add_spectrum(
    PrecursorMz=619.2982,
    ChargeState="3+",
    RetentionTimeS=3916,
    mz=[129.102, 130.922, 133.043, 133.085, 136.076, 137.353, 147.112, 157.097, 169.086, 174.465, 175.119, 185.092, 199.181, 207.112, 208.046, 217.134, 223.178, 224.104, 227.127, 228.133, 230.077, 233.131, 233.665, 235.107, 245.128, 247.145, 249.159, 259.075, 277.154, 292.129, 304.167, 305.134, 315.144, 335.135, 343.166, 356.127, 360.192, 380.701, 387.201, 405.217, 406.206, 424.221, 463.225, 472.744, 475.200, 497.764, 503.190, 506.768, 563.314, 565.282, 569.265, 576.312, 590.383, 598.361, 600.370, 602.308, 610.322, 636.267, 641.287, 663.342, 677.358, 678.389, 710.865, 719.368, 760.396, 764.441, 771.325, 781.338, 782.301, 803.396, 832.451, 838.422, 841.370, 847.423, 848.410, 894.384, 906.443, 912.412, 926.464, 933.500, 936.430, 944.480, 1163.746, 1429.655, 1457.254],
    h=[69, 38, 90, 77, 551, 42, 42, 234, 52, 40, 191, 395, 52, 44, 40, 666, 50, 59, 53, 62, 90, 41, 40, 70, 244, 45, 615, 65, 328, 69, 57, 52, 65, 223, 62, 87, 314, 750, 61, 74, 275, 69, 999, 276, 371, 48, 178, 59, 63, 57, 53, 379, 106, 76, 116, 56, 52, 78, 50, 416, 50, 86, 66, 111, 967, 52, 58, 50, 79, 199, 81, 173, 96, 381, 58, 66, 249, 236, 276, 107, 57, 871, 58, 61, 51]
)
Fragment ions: y5+ at 463.225 | y8+ at 760.396 | y10+ at 944.480 | y8++ at 380.701 | a2+ at 249.159 | immonium Y at 136.076 | y7+ at 663.342 | PS internal at 185.092 | y9+ at 847.423 | y6+ at 576.312 | b2+ at 277.154 | y10++ at 472.744 | y10-H2O+ at 926.464 | y4+ at 406.206 | b8+ at 912.412 | PS-CO internal at 157.097 | y1+ at 175.119 | b7+ at 841.370 | DN internal at 230.077 | SF internal at 235.107 | y9++ at 424.221 | IGG internal at 228.133 | y12++ at 565.282 | SF-CO internal at 207.112
Sequence: IYSFTDNAPSPSIGGSSR (almost certain)
Elemental formula: C80H122N22O29
Calculated mass: 1854.8748 Da
Mass error: -1.1 ppm
Intensity explained: 59%
Backbone bonds with an ion: 11 of 17
From protein: Zinc finger protein 609 (ZNF609, O15014)
Taxon: Homo sapiens
Residues the ladder does not order: I1-Y2, S3-D6, G15-S17

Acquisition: The sample was prepared from Homo sapiens. The digest was prepared with trypsin. Fragmentation by HCD.